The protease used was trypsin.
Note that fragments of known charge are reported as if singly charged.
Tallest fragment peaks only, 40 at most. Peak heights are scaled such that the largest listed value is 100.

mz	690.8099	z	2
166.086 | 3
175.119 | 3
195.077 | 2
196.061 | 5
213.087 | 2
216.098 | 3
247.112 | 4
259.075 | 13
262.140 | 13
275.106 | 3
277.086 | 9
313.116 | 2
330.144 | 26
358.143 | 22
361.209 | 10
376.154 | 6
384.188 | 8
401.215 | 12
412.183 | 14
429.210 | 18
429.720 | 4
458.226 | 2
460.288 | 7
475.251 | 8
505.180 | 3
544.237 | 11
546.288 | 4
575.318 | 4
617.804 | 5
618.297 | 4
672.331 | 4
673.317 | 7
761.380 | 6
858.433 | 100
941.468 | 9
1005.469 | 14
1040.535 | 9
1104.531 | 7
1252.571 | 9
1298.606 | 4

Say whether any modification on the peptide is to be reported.
Yes, oxidation on M2 and oxidation on M4.

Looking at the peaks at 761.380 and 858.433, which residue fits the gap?
Gap: 97.053 | Match: proline (P) | Residue mass: 97.053

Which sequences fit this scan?
EM[+15.9949]VM[+15.9949]PGEDATLR (prob. 0.99)

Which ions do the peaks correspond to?
y1 175.119; b2-CH4SO 213.087; internal M[+15.9949]V 247.112; b2-H2O 259.075; b2 277.086; b3-H2O 358.143; b3 376.154; y8^2 429.720; y4 460.288; b4-H2O 505.180; y5 575.318; y7 761.380; y8 858.433; y9-CH4SO 941.468; y9 1005.469; y10-CH4SO 1040.535; y10 1104.531

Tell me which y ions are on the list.
y1, y4, y5, y7, y8, y9 and y10.

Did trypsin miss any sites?
None were missed.